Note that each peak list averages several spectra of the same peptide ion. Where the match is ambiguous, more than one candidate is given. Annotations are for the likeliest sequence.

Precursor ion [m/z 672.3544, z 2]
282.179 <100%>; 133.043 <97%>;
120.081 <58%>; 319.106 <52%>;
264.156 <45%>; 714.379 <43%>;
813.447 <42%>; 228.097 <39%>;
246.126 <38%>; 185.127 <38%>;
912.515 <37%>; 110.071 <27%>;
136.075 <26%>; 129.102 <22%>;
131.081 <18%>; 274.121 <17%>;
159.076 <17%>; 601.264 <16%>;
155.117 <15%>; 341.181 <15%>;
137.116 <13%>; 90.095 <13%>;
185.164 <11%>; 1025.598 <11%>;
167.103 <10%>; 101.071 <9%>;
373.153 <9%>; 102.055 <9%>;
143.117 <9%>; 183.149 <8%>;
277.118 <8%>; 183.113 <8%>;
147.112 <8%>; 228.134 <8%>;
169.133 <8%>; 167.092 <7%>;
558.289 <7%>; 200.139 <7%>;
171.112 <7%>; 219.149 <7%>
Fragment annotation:
- 185.127: y1+ +R[+10.0083]
- 282.179: y2+ +P
- 558.289: y4+ +FE
- 714.379: y6+ +GV
- 813.447: y7+ +V
- 912.515: y8+ +V
- 1025.598: y9+ +I
- 159.076: b2+ +SA
- 319.106: b3+ +C[+57.0215]
- 131.081: a2+
- 246.126: C[+57.0215]I-CO internal
- 274.121: C[+57.0215]I internal
- 277.118: FE internal
- 102.055: Imm-E
- 120.081: Imm-F
- 133.043: Imm-C(cam)
First choice: SAC[+57.0215]IVVGVFEPR[+10.0083]
Match confidence: secure
Formula: C53[13C]6H96N12[15N]4O17S; Explained intensity: 63%; From protein: Cytosol aminopeptidase (pepA, P68767); Residues the ladder does not order: S1-A2, G7-V8, F9-E10

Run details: Organism: Escherichia coli. Fragmented using HCD.